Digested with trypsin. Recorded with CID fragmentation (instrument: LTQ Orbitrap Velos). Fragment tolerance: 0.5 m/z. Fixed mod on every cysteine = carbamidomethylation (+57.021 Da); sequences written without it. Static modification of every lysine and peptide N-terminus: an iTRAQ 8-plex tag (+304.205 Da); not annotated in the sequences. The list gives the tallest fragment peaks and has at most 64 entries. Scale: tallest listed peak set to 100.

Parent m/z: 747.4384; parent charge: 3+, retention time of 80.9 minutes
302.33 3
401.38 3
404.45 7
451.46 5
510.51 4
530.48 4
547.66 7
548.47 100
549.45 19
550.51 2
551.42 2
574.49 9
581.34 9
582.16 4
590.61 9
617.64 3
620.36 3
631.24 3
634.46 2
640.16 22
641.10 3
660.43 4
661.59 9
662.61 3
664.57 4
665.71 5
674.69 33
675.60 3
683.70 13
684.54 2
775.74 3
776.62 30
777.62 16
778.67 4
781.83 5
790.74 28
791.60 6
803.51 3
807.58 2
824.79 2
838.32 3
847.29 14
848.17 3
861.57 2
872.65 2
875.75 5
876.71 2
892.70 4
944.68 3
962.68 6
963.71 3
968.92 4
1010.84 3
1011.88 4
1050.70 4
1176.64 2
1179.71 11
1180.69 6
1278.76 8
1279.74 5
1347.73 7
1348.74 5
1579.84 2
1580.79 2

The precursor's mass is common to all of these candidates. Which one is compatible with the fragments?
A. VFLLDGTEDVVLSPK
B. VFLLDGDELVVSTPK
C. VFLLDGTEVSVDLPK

Candidate C.

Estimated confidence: firm
Peak annotations: b1 at 404.45, y1 at 451.46, y2-18 at 530.48, y2 at 548.47, y2 M+1 at 549.45, b8-18^2+ at 581.34, b8^2+ at 590.61, b9^2+ at 640.16, y3 at 661.59, y3 M+1 at 662.61, b3 at 664.57, b10-18^2+ or y10^2+ at 674.69, b10^2+ at 683.70, y4 at 776.62, b12^2+ at 790.74, b13^2+ at 847.29, y5 at 875.75, y5 M+1 at 876.71, b5 at 892.70, y6-18 at 944.68, y6 at 962.68, y6 M+1 at 963.71, b7 at 1050.70, b8 at 1179.71, b8 M+1 at 1180.69, b9 at 1278.76, b9 M+1 at 1279.74, b12 at 1579.84, b12 M+1 at 1580.79